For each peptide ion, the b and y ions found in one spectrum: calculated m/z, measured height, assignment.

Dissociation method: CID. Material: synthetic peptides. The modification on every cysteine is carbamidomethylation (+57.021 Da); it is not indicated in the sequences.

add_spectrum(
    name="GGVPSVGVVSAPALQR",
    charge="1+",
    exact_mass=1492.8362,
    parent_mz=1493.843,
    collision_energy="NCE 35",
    masses=[497.272,584.352,653.362,655.389,742.421,752.430,839.462,841.489,910.499,940.557,997.579,1007.552,1078.589,1096.647,1183.679,1191.673,1280.732,1379.801,1436.822],
    heights=[6,100,15,79,45,13,7,15,24,20,46,7,9,31,15,8,58,15,4],
    ion=["b6","y5","b8","y6","y7","b9","b10","y8","b11","y9","y10","b12","b13","y11","y12","b14","y13","y14","y15"]
)

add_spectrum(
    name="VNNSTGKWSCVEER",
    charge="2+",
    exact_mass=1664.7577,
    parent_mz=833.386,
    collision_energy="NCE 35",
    masses=[304.162,328.162,351.182,415.194,433.204,444.222,483.211,516.241,532.273,547.258,567.753,573.263,575.769,617.288,626.293,669.809,681.809,692.303,701.358,726.830,746.330,779.335,783.852,887.437,965.415,974.469,1093.510,1134.500,1150.531,1233.568,1251.579,1338.611,1362.611,1452.654,1491.653],
    heights=[10,4,1,4,11,2,1,2,8,5,2,4,4,1,7,14,2,19,13,45,6,77,21,17,100,5,12,3,44,8,21,11,8,3,8],
    ion=["y2","b3","b7++","b4","y3","b8++","y7++","b5","y4","y8++","b10++","b6","y9++","b11++","y10++","y11++","b12++","y5","b7","y12++","b13++","y6","y13++","b8","y7","b9","y8","b10","y9","b11","y10","y11","b12","y12","b13"]
)

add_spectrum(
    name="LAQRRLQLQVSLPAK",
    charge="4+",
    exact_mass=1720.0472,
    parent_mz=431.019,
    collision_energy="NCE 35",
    masses=[147.113,158.105,185.128,209.135,214.647,218.150,235.148,246.829,258.163,289.515,307.697,313.187,313.198,315.203,327.210,369.896,371.727,402.919,418.263,433.770,469.625,490.312,492.298,501.975,512.983,515.319,525.654,536.662,548.840,554.341,603.875,614.387,626.890,647.391,703.933,704.941,738.473,742.446,804.489,855.530],
    heights=[3,6,1,1,1,2,1,1,6,1,8,1,1,61,1,93,3,27,1,1,6,18,6,3,2,46,2,100,7,70,27,23,1,28,12,3,1,1,1,1],
    ion=["y1","y3++","b2","b5+++","y4++","y2","b4++","b6+++","y5++","b7+++","y6++","b3","b5++","y3","b8+++","b9+++","y7++","b10+++","y11+++","b7++","b12+++","b8++","y9++","b13+++","y13+++","y5","b14+++","y14+++","y10++","b9++","b10++","y6","y11++","b11++","b12++","y12++","b6","y7","y14++","y8"]
)

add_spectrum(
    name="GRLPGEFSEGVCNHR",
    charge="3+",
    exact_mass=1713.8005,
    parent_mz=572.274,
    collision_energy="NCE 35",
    masses=[175.119,214.130,241.148,293.629,305.669,312.178,327.214,343.164,371.674,379.203,422.719,424.267,426.221,436.196,479.712,481.288,487.241,515.751,553.246,565.285,586.251,610.331,645.301,646.278,685.320,694.804,702.322,742.341,751.346,757.399,770.852,829.397,844.431,871.384,958.416,973.474,1030.495,1105.484,1129.564,1289.594,1291.548,1403.637],
    heights=[13,4,2,10,2,13,8,11,55,16,23,1,32,19,28,9,28,48,61,18,100,50,15,4,22,10,4,71,20,46,30,2,19,27,12,30,23,2,8,1,1,2],
    ion=["y1","b2","b5++","y4++","b6++","y2","b3","y5++","y6++","b7++","b8++","b4","y3","y7++","y8++","b5","b9++","b10++","y9++","b11++","y4","b6","b12++","y11++","y5","y12++","b13++","y6","y13++","b7","b14++","y14++","b8","y7","y8","b9","b10","y9","b11","b12","y11","b13"]
)

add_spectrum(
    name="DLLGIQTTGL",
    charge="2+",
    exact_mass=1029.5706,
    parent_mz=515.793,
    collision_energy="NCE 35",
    masses=[189.123,229.118,290.171,342.202,391.219,399.224,512.308,519.277,632.361,640.366,689.383,741.414,802.467,842.462,899.483,915.551],
    heights=[15,84,9,100,18,62,2,1,14,25,63,4,40,23,18,6],
    ion=["y2","b2","y3","b3","y4","b4","b5","y5","y6","b6","y7","b7","y8","b8","b9","y9"]
)

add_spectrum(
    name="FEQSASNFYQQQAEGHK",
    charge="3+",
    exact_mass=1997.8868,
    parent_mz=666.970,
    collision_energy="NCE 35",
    masses=[271.140,277.118,284.172,335.169,341.193,399.199,405.177,463.228,470.236,492.209,541.273,563.246,618.294,650.278,669.331,675.315,718.831,754.350,764.321,797.866,861.895,911.389,925.449,926.416,926.898,1074.453,1088.512,1235.580,1330.570,1658.708],
    heights=[1,20,1,1,2,1,7,1,1,3,2,9,7,4,1,3,41,22,1,67,100,1,1,8,8,1,1,1,1,1],
    ion=["y5++","b2","y2","y6++","y3","y7++","b3","y8++","y4","b4","y5","b5","y10++","b6","y6","y11++","y12++","y13++","b7","y14++","y15++","b8","y8","y16++","b16++","b9","y9","y10","b11","b14"]
)

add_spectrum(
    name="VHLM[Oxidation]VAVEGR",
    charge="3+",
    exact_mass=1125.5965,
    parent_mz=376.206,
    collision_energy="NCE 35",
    masses=[175.119,181.095,230.629,232.140,237.135,249.131,266.148,298.665,315.682,334.183,350.219,361.183,383.718,389.200,445.742,448.239,460.251,476.750,497.254,514.271,531.289,596.323,630.357,667.360,766.428],
    heights=[3,1,10,8,1,1,6,10,1,100,1,30,10,1,2,9,82,1,5,1,5,22,1,10,1],
    ion=["y1","y3++","y4++","y2","b2","b4++","y5++","b5++","y6++","b6++","b3","y3","b7++","y7++","y8++","b8++","y4","b9++","b4","y9++","y5","b5","y6","b6","b7"]
)

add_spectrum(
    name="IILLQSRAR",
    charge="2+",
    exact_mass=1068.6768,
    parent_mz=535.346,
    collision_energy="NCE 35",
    masses=[175.119,227.175,245.148,246.156,309.178,340.259,365.720,402.257,412.771,422.262,448.290,453.344,478.804,489.289,581.402,617.348,668.434,730.432,824.535,843.516,895.572,956.600],
    heights=[22,94,1,18,6,65,31,8,2,100,4,14,68,31,4,31,2,38,35,39,58,2],
    ion=["y1","b2","y4++","y2","y5++","b3","y6++","y3","b7++","y7++","b8++","b4","y8++","y4","b5","y5","b6","y6","b7","y7","b8","y8"]
)

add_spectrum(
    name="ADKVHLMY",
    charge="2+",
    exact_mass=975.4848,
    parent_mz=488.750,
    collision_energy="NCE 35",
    masses=[182.081,187.071,276.150,282.136,313.122,315.166,331.670,332.692,395.718,398.213,414.235,426.206,453.231,551.294,563.265,662.333,664.378,790.428,795.418,905.455],
    heights=[38,11,2,1,32,4,1,25,41,100,16,9,14,31,15,11,55,10,48,2],
    ion=["y1","b2","b5++","y4++","y2","b3","y5++","b6++","y6++","b7++","b4","y3","y7++","b5","y4","y5","b6","y6","b7","y7"]
)

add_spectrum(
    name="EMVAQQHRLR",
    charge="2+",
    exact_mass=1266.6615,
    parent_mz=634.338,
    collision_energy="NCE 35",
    masses=[261.090,288.203,355.214,360.159,419.244,431.196,444.304,454.762,490.740,504.297,547.282,559.254,569.817,581.363,687.313,709.422,824.372,837.480,908.517,980.473,1007.586,1093.557,1138.626],
    heights=[12,10,2,5,5,4,4,9,3,10,10,3,100,18,2,3,5,5,4,15,1,32,1],
    ion=["b2","y2","y5++","b3","y6++","b4","y3","y7++","b8++","y8++","b9++","b5","y9++","y4","b6","y5","b7","y6","y7","b8","y8","b9","y9"]
)